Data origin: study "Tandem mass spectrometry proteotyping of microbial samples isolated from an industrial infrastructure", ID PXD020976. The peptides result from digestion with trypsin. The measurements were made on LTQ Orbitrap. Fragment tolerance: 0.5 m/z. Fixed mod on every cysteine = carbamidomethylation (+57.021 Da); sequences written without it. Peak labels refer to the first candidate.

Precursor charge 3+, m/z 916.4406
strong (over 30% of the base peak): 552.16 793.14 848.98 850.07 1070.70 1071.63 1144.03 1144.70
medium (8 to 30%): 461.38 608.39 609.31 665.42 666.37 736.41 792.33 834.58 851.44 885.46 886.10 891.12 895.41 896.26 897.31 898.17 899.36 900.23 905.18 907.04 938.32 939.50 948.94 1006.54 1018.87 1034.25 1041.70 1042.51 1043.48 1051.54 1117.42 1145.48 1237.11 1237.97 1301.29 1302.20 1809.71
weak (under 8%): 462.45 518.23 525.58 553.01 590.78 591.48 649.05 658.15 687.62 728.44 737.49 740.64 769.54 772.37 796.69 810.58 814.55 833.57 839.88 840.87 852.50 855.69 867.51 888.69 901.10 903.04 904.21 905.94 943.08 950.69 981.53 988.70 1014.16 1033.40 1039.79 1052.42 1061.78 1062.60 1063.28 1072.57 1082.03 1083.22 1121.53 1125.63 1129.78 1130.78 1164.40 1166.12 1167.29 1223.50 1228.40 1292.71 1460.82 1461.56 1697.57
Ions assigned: 461.38: y3; 608.39: y4; 665.42: y5; 736.41: y6; 851.44: y7; 1051.54: y9; 988.70: y17++; 772.37: b7; 792.33: b14++; 848.98: b15++; 948.94: b17++; 1006.54: b18++; 1070.70: b20++; 1144.03: b21++; 1237.11: b22++; 1301.29: b23++; 462.45: y3 isotope; 609.31: y4 isotope; 737.49: y6 isotope; 852.50: y7 isotope; 1052.42: y9 isotope
Ranked matches:
#1 [-17.0265]-QSVEETDPKETNIELISDAGFWQK (confidence 0.99)
Molecular formula: C121H183N29O44
Monoisotopic mass: 2746.2974 Da
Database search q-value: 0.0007
Precursor neutral mass: 2746.300 Da
Residues the ladder does not order: Q1-D7, P8-E14, I16-S17